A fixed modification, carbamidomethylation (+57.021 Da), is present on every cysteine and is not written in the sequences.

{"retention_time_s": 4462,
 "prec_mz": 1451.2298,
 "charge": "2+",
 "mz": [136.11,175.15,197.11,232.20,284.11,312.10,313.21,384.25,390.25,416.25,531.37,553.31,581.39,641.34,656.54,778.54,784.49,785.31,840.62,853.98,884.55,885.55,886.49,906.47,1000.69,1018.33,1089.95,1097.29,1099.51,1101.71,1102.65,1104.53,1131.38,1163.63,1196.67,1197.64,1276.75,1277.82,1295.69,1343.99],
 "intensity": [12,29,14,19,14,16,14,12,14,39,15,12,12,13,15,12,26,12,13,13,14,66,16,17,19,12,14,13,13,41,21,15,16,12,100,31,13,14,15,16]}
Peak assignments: 175.15 [y1], 313.21 [b3], 416.25 [y3], 531.37 [y4], 553.31 [b6-NH3], 641.34 [b7], 778.54 [b8], 784.49 [y7], 785.31 [y7 13C], 885.55 [y8], 886.49 [y8 13C], 906.47 [b9], 1000.69 [y9], 1099.51 [y10], 1131.38 [y20++], 1196.67 [y11], 1197.64 [y11 13C], 1277.82 [y12-H2O], 1295.69 [y12], 1343.99 [y25++]
Peptide: TNPDAAAHQQQSMILVPVDTPGVDIQR
Confidence: 0.99
Formula: C123H201N37O42S
Error: -0.0 ppm
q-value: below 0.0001
Order taken from the database: T1-N2, D4-A7, Q10-L15, P21-V23, I25-Q26

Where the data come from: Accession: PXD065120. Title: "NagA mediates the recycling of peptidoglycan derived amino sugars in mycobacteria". The specimen is from Mycolicibacterium smegmatis. Conditions of this sample: material: whole cells; medium: Middlebrook 7H9; time: mid-exponential phase (OD600 0.8); genotype: wild type. Protein digestion was performed with trypsin. Spectrometer: Orbitrap Fusion. Fragments were measured at unit resolution, so match them within 0.5 m/z.